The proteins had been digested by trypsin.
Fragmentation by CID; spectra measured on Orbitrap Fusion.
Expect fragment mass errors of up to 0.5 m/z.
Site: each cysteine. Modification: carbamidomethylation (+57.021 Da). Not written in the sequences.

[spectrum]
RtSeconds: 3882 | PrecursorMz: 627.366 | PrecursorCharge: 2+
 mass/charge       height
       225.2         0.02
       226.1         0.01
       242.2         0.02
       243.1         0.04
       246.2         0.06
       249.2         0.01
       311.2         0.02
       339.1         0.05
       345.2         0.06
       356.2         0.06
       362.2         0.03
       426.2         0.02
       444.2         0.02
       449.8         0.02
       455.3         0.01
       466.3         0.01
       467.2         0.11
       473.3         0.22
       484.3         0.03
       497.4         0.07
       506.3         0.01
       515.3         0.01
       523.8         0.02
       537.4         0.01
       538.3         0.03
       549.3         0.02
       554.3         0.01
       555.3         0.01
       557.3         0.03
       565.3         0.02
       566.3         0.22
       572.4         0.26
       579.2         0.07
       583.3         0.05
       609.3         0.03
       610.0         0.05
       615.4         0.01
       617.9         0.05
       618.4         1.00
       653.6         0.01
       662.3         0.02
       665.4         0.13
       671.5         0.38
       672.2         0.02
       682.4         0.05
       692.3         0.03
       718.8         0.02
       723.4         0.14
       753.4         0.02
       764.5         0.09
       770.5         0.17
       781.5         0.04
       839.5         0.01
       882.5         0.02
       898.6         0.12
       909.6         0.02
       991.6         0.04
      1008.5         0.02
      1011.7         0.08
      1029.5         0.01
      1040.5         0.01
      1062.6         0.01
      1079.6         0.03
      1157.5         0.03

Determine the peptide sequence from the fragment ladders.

The precursor is at m/z 627.366, its charge is 2+, and its neutral mass is 1252.717 Da.

y ladder from the C-terminus, baseline water + proton = 19.018:
y2 246.2: +227.2 = a gap that fits A + R, or K/Q + V, or L/I + N (order open)
y3 345.2: +99.0 = V
y4 473.3: +128.1 = K/Q
y5 572.4: +99.1 = V
y6 671.5: +99.1 = V
y7 770.5: +99.0 = V
y8 898.6: +128.1 = K/Q
y9 1011.7: +113.1 = L/I
Remaining mass between the last y ion and MH+: 242.0 = a gap that fits E + L/I, or K/Q + N (order open)

Take a proton (1.007) as the start and read the b series from the N-terminus:
b2 243.1: +242.1 = a gap that fits E + L/I, or K/Q + N (order open)
b3 356.2: +113.1 = L/I
b4 484.3: +128.1 = K/Q
b5 583.3: +99.0 = V
b6 682.4: +99.1 = V
b7 781.5: +99.1 = V
b8 909.6: +128.1 = K/Q
b9 1008.5: +98.9 = V
b10 1079.6: +71.1 = A
From the end of the b ladder to the whole peptide (MH+, less water): 156.1 = R

Together the steps give <242.1>L(K/Q)VVV(K/Q)VAR, with each open stretch written as its mass. L is written for L/I.

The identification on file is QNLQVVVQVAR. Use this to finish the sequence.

242.1: QN, 242.102 by calculation
Its calculated mass is 1252.725 Da, and the precursor gives 1252.717.

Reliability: 0.99
Peak identities: 246.2 y2, 345.2 y3, 473.3 y4, 572.4 y5, 671.5 y6, 770.5 y7, 898.6 y8, 449.8 y8 2+, 1011.7 y9, 243.1 b2, 356.2 b3, 484.3 b4, 583.3 b5, 682.4 b6, 781.5 b7, 909.6 b8, 1008.5 b9, 1079.6 b10, 339.1 b3-NH3, 467.2 b4-NH3, 565.3 b5-H2O, 566.3 b5-NH3, 665.4 b6-NH3, 764.5 b7-NH3, 991.6 b9-NH3, 618.4 precursor-H2O 2+